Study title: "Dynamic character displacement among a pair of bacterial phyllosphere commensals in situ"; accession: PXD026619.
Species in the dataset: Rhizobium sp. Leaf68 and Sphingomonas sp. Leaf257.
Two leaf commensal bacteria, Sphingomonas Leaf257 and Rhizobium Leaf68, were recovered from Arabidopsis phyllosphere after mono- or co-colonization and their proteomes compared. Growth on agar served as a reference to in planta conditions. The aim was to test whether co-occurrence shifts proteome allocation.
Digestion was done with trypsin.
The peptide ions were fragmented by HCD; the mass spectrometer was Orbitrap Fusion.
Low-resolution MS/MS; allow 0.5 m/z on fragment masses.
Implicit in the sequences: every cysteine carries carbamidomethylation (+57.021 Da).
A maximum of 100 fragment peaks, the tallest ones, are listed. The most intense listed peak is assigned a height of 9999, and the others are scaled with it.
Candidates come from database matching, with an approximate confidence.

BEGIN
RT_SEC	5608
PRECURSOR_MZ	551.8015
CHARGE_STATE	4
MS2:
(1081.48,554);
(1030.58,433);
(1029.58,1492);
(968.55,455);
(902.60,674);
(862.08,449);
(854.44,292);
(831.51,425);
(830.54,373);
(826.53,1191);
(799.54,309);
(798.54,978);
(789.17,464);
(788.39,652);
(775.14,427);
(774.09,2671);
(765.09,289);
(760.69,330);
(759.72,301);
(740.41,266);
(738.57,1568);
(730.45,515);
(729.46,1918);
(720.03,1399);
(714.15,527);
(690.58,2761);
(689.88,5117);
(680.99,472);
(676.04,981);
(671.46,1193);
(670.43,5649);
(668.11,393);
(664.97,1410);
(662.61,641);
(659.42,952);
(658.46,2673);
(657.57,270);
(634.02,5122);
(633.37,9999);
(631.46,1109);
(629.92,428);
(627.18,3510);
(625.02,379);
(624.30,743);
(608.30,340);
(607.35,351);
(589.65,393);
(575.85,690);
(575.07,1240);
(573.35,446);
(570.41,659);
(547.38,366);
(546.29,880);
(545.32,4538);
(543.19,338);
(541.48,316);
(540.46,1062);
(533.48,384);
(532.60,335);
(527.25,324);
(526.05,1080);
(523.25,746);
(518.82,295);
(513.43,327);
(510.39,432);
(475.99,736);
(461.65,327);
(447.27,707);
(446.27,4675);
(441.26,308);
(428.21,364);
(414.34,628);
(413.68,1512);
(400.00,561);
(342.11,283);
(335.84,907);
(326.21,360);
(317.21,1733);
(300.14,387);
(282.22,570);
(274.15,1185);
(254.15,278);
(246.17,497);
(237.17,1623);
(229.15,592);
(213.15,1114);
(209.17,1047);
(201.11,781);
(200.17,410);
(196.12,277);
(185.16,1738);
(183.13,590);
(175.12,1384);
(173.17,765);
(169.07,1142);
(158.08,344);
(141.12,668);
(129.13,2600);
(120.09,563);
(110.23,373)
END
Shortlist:
1. DPIGVFHDALNNIKPGIEVR [99%]
Formula: C99H158N28O29 | Mass error: +0.9 ppm | Matched intensity: 24% | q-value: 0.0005 | Measured neutral mass: 2203.177 Da | Order not shown by the fragments: D1-P2, G4-V5, D8-L10, N11-I13, G16-E18
Ions assigned: [(120.09, "immonium F"), (175.12, "y1"), (185.16, "a2"), (213.15, "b2"), (274.15, "y2"), (326.21, "b3"), (335.84, "y6(2+)"), (526.05, "y14(3+)"), (570.41, "y10(2+)"), (573.35, "y5"), (575.07, "y15(3+)"), (627.18, "y11(2+) or y17(3+)"), (664.97, "y18(3+)"), (670.43, "y6"), (671.46, "y6+i"), (720.03, "y13(2+)"), (788.39, "y14(2+)"), (798.54, "y7"), (799.54, "y7+i"), (862.08, "y15(2+)")]